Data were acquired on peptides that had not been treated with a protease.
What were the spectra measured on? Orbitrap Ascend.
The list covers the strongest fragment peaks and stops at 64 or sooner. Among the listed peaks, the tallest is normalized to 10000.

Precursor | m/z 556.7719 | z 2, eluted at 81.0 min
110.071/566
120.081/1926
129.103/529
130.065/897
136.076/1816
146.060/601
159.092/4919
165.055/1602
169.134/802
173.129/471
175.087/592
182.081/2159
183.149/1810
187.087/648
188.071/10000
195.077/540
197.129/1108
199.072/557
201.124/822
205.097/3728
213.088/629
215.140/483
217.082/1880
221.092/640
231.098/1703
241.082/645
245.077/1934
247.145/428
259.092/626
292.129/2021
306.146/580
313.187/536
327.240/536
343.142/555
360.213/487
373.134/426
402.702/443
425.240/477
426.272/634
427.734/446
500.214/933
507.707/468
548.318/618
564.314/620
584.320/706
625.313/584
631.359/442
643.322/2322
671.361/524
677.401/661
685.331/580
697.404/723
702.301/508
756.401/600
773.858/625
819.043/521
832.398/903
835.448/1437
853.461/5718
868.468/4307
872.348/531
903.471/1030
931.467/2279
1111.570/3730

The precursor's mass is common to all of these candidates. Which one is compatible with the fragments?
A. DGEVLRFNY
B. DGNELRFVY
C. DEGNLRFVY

Candidate C. Ion types: b and y; matched: 2 for A, 6 for B and 8 for C.

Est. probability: 0.99
Ions assigned:
120.081: immonium F
136.076: immonium Y
182.081: y1
217.082: a2
245.077: b2
584.320: y4
685.331: b6
697.404: y5
832.398: b7
868.468: y7
903.471: a8
931.467: b8